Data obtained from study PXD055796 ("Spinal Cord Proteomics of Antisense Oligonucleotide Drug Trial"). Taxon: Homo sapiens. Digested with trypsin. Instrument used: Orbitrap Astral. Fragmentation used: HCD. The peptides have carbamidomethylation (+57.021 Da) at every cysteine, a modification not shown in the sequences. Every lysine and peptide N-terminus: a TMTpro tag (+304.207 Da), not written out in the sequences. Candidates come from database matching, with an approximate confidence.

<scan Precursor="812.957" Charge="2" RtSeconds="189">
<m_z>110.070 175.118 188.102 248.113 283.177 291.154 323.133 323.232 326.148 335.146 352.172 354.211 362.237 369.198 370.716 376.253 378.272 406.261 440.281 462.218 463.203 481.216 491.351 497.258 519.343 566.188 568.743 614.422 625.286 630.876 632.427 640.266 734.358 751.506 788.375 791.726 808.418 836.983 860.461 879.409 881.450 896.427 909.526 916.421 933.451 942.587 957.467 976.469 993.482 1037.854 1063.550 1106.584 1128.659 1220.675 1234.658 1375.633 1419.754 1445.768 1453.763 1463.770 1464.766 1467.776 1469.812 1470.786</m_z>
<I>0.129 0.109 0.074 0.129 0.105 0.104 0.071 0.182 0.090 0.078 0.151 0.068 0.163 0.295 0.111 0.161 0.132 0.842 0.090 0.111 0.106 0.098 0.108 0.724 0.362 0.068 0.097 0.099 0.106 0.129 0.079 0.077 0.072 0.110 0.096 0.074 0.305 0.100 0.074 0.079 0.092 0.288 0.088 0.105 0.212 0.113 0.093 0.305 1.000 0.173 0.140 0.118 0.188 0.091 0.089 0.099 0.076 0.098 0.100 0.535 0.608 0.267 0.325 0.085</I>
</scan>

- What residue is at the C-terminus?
  R (arginine).

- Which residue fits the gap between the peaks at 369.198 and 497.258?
  Spacing 128.060 -> glutamine (Q), residue mass 128.059.

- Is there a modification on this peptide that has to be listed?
  No modifications to list.

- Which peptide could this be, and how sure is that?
  1. TILPGGVADQHGR, probability 0.99

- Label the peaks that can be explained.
  Imm-H (110.070), y1+ (175.118), y3-NH3+ (352.172), y3+ (369.198), b1+ (406.261), a2+ (491.351), y4+ (497.258), b2+ (519.343), b3-H2O+ (614.422), b3+ (632.427), y9-NH3+ (879.409), y9+ (896.427), b7+ (942.587), y10+ (993.482), b9+ (1128.659)

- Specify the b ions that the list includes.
  b1, b2, b3, b7 and b9.

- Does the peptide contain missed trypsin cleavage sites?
  Zero.

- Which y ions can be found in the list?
  y1, y3, y4, y9 and y10.